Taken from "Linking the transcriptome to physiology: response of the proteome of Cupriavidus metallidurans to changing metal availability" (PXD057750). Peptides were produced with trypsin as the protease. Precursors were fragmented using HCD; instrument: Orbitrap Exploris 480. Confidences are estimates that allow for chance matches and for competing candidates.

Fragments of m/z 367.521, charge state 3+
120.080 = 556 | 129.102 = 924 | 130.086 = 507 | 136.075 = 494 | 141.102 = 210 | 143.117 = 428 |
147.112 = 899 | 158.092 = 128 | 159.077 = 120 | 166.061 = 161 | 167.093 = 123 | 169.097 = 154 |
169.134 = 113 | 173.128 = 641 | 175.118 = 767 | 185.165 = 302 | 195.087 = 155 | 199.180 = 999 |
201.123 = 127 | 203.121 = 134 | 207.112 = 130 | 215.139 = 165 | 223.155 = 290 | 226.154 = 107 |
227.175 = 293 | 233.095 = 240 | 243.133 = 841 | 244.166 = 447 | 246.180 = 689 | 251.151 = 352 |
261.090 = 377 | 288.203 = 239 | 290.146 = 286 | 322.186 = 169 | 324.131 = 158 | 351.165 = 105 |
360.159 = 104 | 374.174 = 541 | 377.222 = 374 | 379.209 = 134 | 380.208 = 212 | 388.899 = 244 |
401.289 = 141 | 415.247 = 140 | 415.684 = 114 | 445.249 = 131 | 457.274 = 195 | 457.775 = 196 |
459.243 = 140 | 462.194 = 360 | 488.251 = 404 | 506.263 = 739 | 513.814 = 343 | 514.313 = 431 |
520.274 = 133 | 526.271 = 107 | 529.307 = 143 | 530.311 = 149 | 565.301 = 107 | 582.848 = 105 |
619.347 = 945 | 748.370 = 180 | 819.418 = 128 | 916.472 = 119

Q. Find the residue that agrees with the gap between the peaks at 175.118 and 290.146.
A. The observed gap, 115.028, agrees with the residue mass of aspartate (D), 115.027.

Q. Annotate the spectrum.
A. {"175.118": "y1+ +R", "290.146": "y2+ +D", "462.194": "y4+ +GD", "251.151": "b2+ +HI", "526.271": "b4+ +FQ", "158.092": "y1-NH3+", "380.208": "b3-H2O+", "223.155": "a2+", "120.080": "immonium F"}

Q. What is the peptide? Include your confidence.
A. HIFQIGDDR
Conf.: very strong

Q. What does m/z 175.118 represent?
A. mz=175.118; ion=y1+; description=the last residue (R), charge 1+

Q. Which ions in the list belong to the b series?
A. b2 and b4.

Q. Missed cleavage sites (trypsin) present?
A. None were missed.